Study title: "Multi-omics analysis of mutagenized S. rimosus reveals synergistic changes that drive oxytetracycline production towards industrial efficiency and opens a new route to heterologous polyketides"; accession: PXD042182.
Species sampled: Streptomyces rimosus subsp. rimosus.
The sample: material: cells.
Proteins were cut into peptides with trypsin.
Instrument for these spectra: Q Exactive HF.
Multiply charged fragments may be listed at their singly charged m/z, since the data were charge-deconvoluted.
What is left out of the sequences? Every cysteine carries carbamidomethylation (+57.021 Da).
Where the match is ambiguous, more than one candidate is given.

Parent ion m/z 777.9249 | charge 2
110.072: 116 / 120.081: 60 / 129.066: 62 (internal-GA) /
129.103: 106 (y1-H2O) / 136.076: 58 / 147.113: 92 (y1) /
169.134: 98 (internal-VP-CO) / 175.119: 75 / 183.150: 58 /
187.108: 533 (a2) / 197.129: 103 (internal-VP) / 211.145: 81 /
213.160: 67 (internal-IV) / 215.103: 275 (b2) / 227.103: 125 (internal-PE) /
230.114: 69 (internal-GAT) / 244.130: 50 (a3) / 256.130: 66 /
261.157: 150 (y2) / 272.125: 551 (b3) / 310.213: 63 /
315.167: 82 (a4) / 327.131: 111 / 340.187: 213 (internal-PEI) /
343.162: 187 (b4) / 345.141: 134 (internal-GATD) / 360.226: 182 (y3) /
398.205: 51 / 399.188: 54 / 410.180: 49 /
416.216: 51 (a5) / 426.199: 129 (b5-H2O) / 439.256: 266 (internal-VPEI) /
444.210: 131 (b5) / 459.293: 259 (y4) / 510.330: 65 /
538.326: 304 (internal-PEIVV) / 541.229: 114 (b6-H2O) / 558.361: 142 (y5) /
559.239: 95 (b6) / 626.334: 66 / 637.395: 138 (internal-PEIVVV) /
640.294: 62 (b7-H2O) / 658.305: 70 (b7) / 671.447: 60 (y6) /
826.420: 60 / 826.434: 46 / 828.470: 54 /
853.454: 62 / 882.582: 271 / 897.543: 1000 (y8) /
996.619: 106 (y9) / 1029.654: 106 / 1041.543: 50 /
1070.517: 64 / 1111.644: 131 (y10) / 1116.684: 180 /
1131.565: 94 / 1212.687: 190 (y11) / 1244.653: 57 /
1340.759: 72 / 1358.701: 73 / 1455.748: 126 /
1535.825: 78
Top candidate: DVGATDVPEIVVVNK, 99%
Modifications: none
Formula: C68H115N17O24
Mass error: +3.3 ppm
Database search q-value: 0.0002
Precursor neutral mass: 1553.835 Da
Stretches of unproven order: D1-V2, P8-E9